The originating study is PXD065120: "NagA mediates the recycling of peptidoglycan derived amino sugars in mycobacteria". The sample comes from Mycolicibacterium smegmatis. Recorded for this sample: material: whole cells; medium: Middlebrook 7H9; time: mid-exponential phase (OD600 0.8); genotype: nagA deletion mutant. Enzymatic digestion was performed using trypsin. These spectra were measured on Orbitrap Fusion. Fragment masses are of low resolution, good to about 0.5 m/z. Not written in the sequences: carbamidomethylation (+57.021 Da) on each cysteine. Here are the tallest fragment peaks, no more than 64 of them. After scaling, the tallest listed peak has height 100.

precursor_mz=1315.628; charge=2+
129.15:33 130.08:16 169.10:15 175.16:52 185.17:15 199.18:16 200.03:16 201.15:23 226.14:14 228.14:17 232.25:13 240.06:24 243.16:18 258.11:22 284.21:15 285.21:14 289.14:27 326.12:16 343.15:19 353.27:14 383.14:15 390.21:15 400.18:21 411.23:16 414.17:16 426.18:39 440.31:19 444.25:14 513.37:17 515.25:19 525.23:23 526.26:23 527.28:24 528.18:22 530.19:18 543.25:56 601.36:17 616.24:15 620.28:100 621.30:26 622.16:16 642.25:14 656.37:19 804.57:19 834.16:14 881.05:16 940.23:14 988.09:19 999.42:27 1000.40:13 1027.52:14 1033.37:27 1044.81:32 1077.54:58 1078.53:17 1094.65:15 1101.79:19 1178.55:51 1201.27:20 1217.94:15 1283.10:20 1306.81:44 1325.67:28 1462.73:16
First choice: EQADVIVDNLAHFTPSGTDGYPQR (confident, 99%)
Elemental formula: C114H172N32O40; Calculated monoisotopic mass: 2629.2409 Da; Share of listed intensity explained: 48%; Bond coverage: 12 of 23; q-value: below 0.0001; Organism: Mycolicibacterium smegmatis; Precursor neutral mass: 2629.241 Da; Order not fixed by the main ion series: E1-Q2, A3-D4, V7-D8, N9-A11, P15-D19, G20-Y21, P22-Q23
Peak labels:
| m/z | ion |
|---|---|
| 620.28 | y5 |
| 1077.54 | y10 |
| 543.25 | b5 |
| 175.16 | y1 |
| 1178.55 | y11 |
| 1306.81 | parent-18^2 |
| 426.18 | b4-18 |
| 1044.81 | y19^2 |
| 1325.67 | y12 |
| 621.30 | y5 iso1 |
| 240.06 | b2-18 |
| 525.23 | b5-18 |
| 258.11 | b2 |
| 400.18 | y3 |
| 656.37 | b6 |
| 515.25 | a5 |
| 988.09 | y18^2 |
| 1078.53 | y10 iso1 |
| 881.05 | y16^2 |
| 1462.73 | y13 |
| 444.25 | b4 |